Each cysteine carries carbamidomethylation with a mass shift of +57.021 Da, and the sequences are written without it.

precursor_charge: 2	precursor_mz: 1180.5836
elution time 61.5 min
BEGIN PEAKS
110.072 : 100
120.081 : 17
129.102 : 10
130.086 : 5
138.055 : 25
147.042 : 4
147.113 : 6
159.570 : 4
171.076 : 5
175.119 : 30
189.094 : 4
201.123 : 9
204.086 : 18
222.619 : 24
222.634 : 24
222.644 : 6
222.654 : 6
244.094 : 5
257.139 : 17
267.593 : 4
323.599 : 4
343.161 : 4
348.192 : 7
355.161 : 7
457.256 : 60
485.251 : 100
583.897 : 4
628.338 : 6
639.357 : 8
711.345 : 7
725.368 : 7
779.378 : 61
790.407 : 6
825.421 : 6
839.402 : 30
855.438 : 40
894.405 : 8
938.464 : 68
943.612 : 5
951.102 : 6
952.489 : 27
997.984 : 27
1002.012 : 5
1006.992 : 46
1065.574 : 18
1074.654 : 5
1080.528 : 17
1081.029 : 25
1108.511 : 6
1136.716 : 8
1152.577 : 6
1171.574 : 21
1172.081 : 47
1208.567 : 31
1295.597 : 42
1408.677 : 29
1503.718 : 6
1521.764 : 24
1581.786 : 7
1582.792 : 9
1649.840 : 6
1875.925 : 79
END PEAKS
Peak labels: 175.119 (y1) | 779.378 (y7) | 894.405 (y8) | 1208.567 (y11) | 1295.597 (y12) | 1408.677 (y13) | 1521.764 (y14) | 825.421 (y15 2+) | 1875.925 (y17) | 938.464 (y17 2+) | 1006.992 (y18 2+) | 1080.528 (y19 2+) | 201.123 (b2) | 348.192 (b3) | 485.251 (b4) | 711.345 (b6) | 839.402 (b7) | 952.489 (b8) | 1065.574 (b9) | 1581.786 (b14) | 997.984 (y18-H2O 2+) | 725.368 (b13-NH3 2+) | 457.256 (a4) | 1171.574 (precursor-H2O 2+) | 1172.081 (precursor-NH3 2+) | 355.161 (int. PEQ) | 110.072 (imm(H)) | 120.081 (imm(F)) | 1081.029 (y19 2+ iso1) | 1582.792 (b14 iso1)
Best hit: SLFHPEQLLSGKEDAANNYAR
Confidence: high
Chemical formula: C103H158N30O34
Mass error: -1.3 ppm
From protein: Tubulin alpha chain-like 3 (TUBAL3, A6NHL2)
Protein positions: 92-112
Species: Homo sapiens
Measured neutral mass: 2359.153 Da
Residues whose order the peaks leave open: S1-L2, P5-E6, G11-E13, A15-A20

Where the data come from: Species sampled: Homo sapiens. The sample: material: kidney tissue; method: LC-MS/MS, Q Exactive HF. Enzyme: trypsin. Dissociation method: HCD.